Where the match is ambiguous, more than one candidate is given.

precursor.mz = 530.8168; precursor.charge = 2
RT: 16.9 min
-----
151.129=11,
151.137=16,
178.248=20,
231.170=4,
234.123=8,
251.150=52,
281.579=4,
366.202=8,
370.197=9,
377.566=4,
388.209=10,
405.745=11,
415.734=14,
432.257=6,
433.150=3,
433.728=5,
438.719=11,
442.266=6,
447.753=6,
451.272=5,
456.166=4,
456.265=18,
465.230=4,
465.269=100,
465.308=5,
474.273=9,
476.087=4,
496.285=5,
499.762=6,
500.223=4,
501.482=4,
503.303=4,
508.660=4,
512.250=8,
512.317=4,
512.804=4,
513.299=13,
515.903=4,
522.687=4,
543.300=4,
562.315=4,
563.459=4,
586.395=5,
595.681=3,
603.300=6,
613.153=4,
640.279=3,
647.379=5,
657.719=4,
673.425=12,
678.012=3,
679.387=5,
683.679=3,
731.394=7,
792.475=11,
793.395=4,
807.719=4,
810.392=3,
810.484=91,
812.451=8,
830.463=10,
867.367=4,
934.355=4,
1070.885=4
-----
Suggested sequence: IHHSGAKVVL
Confidence in the match: confident, 99%
Formula: C48H81N15O12; Monoisotopic mass: 1059.6189 Da; Mass error: +0.1 ppm; Bond coverage: 8 of 9
Peak assignments:
231.17 → y2
251.15 → b2
366.20 → b7++
370.20 → b3-H2O
388.21 → b3
405.75 → y8++
415.73 → b8++
456.27 → b9-H2O++
465.27 → b9++
474.27 → y9++
586.40 → y6
603.30 → b6
673.43 → y7
731.39 → b7
792.48 → y8-H2O
810.48 → y8
812.45 → b8-H2O
830.46 → b8

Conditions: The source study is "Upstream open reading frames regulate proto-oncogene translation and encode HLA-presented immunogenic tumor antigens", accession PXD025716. Sample origin: Homo sapiens. The sample: material: CD34-enriched hematopoietic progenitor cells from mobilized blood; clinical group: benign (no hematological malignancy); extract: HLA class I peptides (W6/32 immunoaffinity); method: nano-LC-MS/MS, Orbitrap Fusion Lumos, CID, positive. Protease: none. Fragment ions were generated by CID.